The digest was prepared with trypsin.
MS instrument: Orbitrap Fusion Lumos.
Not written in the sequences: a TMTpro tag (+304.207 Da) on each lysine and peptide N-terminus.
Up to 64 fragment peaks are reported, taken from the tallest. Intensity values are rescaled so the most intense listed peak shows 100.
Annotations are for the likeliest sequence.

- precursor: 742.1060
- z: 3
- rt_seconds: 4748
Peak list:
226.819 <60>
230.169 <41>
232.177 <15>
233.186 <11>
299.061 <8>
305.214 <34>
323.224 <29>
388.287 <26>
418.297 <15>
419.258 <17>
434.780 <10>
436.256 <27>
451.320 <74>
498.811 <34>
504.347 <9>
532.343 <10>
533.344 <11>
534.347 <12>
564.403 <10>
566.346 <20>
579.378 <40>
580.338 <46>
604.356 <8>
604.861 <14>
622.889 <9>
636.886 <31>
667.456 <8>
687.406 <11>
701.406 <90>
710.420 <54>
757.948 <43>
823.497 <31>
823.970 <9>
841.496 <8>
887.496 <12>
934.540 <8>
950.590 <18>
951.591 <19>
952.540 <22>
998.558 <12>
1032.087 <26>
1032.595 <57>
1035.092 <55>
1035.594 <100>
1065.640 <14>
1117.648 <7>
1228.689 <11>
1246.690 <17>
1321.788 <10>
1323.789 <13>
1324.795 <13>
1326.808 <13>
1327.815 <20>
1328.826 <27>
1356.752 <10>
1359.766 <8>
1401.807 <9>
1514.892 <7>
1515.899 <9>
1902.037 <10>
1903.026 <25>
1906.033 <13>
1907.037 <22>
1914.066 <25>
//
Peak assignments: 451.32 = y1 | 579.38 = y2 | 710.42 = y3 | 823.50 = y4 | 952.54 = y5 | 1065.64 = y6 | 1228.69 = y7 | 1356.75 = y8 | 436.26 = b1 | 434.78 = b2++ | 498.81 = b3++ | 580.34 = b4++ | 636.89 = b5++ | 1401.81 = b6 | 701.41 = b6++ | 1514.89 = b7 | 757.95 = b7++ | 887.50 = b9++ | 934.54 = y5-H2O | 305.21 = tag ion | 1515.90 = b7 isotope
Putative IDs:
  MKQYLELMQK, 99%
Mods: only the fixed ones
Precursor error: +0.9 ppm
Intensity explained: 41%
Backbone bonds with an ion: 9 of 9
Precursor neutral mass: 2223.296 Da
Order not fixed by the main ion series: none